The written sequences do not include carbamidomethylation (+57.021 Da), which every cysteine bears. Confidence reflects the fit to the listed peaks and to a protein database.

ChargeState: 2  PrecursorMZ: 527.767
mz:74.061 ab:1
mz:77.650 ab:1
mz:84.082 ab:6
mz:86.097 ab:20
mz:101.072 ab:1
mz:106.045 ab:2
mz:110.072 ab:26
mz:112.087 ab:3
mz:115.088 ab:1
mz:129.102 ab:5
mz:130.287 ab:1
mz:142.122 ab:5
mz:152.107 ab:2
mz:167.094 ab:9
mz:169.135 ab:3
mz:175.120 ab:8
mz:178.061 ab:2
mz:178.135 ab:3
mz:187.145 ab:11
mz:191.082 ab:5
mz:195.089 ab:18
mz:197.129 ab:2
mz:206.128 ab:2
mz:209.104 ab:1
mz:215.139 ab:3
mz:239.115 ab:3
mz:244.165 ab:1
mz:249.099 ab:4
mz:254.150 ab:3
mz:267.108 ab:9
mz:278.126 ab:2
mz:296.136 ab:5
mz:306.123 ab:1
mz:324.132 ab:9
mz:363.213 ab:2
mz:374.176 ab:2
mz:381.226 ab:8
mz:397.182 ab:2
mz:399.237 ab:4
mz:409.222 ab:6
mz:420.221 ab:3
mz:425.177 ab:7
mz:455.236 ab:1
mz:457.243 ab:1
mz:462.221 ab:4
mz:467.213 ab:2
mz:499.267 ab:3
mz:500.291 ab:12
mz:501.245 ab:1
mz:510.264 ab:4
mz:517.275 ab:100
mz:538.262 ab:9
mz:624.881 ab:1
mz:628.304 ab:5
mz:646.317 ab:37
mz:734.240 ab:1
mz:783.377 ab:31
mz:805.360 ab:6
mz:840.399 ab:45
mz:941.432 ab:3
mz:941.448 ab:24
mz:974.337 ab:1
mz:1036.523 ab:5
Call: LTGHEPSGTR
Certainty: almost certain
Explained intensity: 82% | Bonds covered: 7 of 9 | Source protein: MIO-dependent tyrosine 2,3-aminomutase (SRIMR7_04865, A0ABY3YUN7) | Residues: 266-275 | Species: Streptomyces rimosus | Measured neutral mass: 1053.519 Da | Order not fixed by the main ion series: S7-T9
Fragment assignments:
mz:74.061 ab:1 [Imm-T]
mz:77.650 ab:1 [?]
mz:84.082 ab:6 [?]
mz:86.097 ab:20 [Imm-L/I]
mz:101.072 ab:1 [?]
mz:106.045 ab:2 [?]
mz:110.072 ab:26 [Imm-H]
mz:112.087 ab:3 [Imm-R-NH3]
mz:115.088 ab:1 [?]
mz:129.102 ab:5 [?]
mz:130.287 ab:1 [?]
mz:142.122 ab:5 [?]
mz:152.107 ab:2 [?]
mz:167.094 ab:9 [internal GH-CO]
mz:169.135 ab:3 [?]
mz:175.120 ab:8 [y1]
mz:178.061 ab:2 [?]
mz:178.135 ab:3 [?]
mz:187.145 ab:11 [a2]
mz:191.082 ab:5 [?]
mz:195.089 ab:18 [internal GH]
mz:197.129 ab:2 [b2-H2O]
mz:206.128 ab:2 [?]
mz:209.104 ab:1 [?]
mz:215.139 ab:3 [b2]
mz:239.115 ab:3 [internal HE-CO]
mz:244.165 ab:1 [a3]
mz:249.099 ab:4 [internal HE-H2O]
mz:254.150 ab:3 [b3-H2O]
mz:267.108 ab:9 [internal HE]
mz:278.126 ab:2 [internal TGH-H2O]
mz:296.136 ab:5 [internal TGH]
mz:306.123 ab:1 [internal GHE-H2O]
mz:324.132 ab:9 [internal GHE]
mz:363.213 ab:2 [?]
mz:374.176 ab:2 [?]
mz:381.226 ab:8 [a4]
mz:397.182 ab:2 [?]
mz:399.237 ab:4 [?]
mz:409.222 ab:6 [b4]
mz:420.221 ab:3 [y4]
mz:425.177 ab:7 [internal TGHE]
mz:455.236 ab:1 [?]
mz:457.243 ab:1 [?]
mz:462.221 ab:4 [y9-H2O²⁺]
mz:467.213 ab:2 [?]
mz:499.267 ab:3 [y5-H2O]
mz:500.291 ab:12 [?]
mz:501.245 ab:1 [?]
mz:510.264 ab:4 [?]
mz:517.275 ab:100 [y5]
mz:538.262 ab:9 [b5]
mz:624.881 ab:1 [?]
mz:628.304 ab:5 [y6-H2O]
mz:646.317 ab:37 [y6]
mz:734.240 ab:1 [?]
mz:783.377 ab:31 [y7]
mz:805.360 ab:6 [?]
mz:840.399 ab:45 [y8]
mz:941.432 ab:3 [?]
mz:941.448 ab:24 [y9]
mz:974.337 ab:1 [?]
mz:1036.523 ab:5 [?]

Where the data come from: Material from Streptomyces rimosus subsp. rimosus was analysed. Conditions of this sample: material: cells. Protein cleavage by trypsin. Note that the instrument was Q Exactive HF. Fragment m/z values are singly charged equivalents where a charge could be assigned, and as recorded otherwise.